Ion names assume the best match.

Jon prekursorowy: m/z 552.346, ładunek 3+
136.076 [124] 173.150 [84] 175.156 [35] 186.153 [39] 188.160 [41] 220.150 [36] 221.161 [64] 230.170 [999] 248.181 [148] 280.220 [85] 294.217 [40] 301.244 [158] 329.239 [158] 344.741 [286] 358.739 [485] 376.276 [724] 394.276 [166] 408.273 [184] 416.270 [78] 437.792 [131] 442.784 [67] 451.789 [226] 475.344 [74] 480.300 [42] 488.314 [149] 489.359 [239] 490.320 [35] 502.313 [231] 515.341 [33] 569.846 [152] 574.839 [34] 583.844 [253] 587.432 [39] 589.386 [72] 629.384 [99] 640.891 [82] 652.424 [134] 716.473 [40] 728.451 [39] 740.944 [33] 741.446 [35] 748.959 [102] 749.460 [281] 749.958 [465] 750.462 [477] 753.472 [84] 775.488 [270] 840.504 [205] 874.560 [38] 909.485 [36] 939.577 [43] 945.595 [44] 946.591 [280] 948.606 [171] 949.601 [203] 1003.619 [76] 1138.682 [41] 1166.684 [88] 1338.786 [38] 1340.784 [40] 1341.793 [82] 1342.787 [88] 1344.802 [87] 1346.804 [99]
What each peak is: imm. Y (136.076); cleaved tag (230.170); b(1)(2+) (294.217); b(2)(2+) (358.739); y(1) (376.276); b(3)(2+) (408.273); b(4)-H2O(2+) (442.784); b(4)(2+) (451.789); y(2) (489.359); b(5)(2+) (502.313); b(6)-H2O(2+) (574.839); b(6)(2+) (583.844); b(1) (587.432); y(3) (652.424); b(2) (716.473); y(4) (753.472); y(5) (840.504); y(6) (939.577); b(5) (1003.619); a(6) (1138.682); b(6) (1166.684)
Likeliest peptide: (tmt)-K(tmt)EVSTYIK(tmt)
Estimated confidence: probable
Other contenders: none in contention
Molecular formula: C68[13C]12H134N13[15N]3O20
Bonds covered: 7 of 7
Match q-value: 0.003
Observed mass: 1654.016 Da
Residues whose order the peaks leave open: none

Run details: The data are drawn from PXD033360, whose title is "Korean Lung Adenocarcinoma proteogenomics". The sample is from Homo sapiens. The sample: material: lung tissue; clinical group: never-smoker lung adenocarcinoma without EGFR or ALK alteration; extract: tryptic peptides, high-pH reversed-phase fraction, global proteome; fraction: 17. Digestion was done with trypsin. MS2 spectra: HCD, acquired on Q Exactive.